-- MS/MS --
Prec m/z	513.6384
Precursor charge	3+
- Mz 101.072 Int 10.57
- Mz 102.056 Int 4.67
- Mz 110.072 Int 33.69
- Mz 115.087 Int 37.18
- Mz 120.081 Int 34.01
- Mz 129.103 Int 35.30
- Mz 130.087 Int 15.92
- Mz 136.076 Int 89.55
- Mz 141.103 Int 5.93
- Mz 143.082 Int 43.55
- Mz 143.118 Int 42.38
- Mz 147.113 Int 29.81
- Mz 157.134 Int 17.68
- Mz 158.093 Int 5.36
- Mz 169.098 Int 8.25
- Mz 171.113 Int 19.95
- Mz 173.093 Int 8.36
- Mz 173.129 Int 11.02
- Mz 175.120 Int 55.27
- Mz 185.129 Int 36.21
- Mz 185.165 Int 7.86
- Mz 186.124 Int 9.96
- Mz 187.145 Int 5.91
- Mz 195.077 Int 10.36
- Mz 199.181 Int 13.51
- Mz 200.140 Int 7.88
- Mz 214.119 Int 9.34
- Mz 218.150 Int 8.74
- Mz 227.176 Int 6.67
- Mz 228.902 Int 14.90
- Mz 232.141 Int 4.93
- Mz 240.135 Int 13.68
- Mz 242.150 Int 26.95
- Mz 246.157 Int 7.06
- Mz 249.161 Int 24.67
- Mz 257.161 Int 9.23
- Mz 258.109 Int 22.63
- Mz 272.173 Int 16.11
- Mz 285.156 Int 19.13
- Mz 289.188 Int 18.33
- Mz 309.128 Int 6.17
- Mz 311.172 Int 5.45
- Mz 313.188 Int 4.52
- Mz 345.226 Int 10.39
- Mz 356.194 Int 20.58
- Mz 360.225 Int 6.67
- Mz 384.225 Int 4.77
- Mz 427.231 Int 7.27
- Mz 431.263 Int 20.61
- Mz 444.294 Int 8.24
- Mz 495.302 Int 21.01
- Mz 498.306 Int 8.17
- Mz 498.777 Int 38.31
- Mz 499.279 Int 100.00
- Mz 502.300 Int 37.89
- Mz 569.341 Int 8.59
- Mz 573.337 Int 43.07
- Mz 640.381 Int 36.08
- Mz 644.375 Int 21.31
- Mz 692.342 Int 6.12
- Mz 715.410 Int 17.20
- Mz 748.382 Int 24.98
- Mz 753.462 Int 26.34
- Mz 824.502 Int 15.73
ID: AAVAK(+57.02)AAIAAAAAAAAAK (fairly high, 90%)
Modified residues: carbamidomethylation on K5
Calculated monoisotopic mass: 1537.8940 Da
Share of listed intensity explained: 38%
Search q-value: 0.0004
Measured neutral mass: 1537.893 Da
Annotation: a2 (115.09), y1-H2O (129.10), y1-NH3 (130.09), b2 (143.08), y1 (147.11), y2-H2O (200.14), AAA internal (214.12), y2 (218.15), b3 (242.15), AAAA internal (285.16), y3 (289.19), b4 (313.19), y4 (360.23), y5 (431.26), b5 (498.31), y6 (502.30), b6 (569.34), y7 (573.34), b7 (640.38), y8 (644.38), y9 (715.41), b8 (753.46), b9 (824.50)

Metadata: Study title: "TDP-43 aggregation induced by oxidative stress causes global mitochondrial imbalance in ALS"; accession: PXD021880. Sample from Mus musculus. Cleavage enzyme: trypsin. The experiment used Q Exactive HF as its mass spectrometer. The peak lists were processed by MaxQuant, which moves fragments of known charge to their 1+ m/z.